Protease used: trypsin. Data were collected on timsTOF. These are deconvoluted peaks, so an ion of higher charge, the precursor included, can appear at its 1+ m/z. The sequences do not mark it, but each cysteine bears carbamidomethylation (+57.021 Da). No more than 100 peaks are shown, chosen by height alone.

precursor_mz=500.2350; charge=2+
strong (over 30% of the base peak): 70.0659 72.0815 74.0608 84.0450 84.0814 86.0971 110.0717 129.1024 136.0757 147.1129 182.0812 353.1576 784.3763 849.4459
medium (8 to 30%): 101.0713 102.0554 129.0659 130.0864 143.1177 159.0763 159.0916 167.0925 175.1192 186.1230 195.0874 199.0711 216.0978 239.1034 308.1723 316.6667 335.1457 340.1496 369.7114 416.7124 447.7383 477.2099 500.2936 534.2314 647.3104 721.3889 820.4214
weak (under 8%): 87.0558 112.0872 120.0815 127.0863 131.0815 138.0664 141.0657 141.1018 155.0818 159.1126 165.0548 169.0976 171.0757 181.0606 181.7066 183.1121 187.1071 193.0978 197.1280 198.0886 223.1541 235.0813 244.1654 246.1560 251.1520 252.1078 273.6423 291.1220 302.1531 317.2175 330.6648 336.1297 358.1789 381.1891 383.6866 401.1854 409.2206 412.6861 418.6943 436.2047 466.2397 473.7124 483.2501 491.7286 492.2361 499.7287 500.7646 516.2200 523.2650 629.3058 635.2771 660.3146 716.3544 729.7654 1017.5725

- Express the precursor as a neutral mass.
  The value is 998.455 Da, the product of (m/z − 1.00728) and 2.

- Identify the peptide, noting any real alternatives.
  TNHIGHTGY 0.99

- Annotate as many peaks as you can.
  74.0608,a1
86.0971,immonium L/I
87.0558,immonium N
110.0717,immonium H
131.0815,internal TG-CO
136.0757,immonium Y
141.0657,internal TG-H2O
159.0763,internal TG
167.0925,internal GH-CO
182.0812,y1
195.0874,internal GH
198.0886,b2-H2O
199.0711,b2-NH3
216.0978,b2
223.1541,internal HI-CO
239.1034,y2
251.1520,internal HI
252.1078,internal NH
308.1723,internal HIG
330.6648,b6(2+)
335.1457,b3-H2O
336.1297,b3-NH3
340.1496,y3
353.1576,b3
381.1891,b7(2+)
383.6866,y7-H2O(2+)
401.1854,b8-NH3(2+)
409.2206,internal IGHT
466.2397,b4
477.2099,y4
491.7286,parent-NH3(2+)
516.2200,y5-H2O
523.2650,b5
534.2314,y5
629.3058,y6-H2O
647.3104,y6
660.3146,b6
784.3763,y7

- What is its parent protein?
  Small ribosomal subunit protein RACK1 (Rack1, P68040), residues 186 to 194.

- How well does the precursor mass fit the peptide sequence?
  The calculated value is m/z 500.2358, and the resulting error is -1.5 ppm.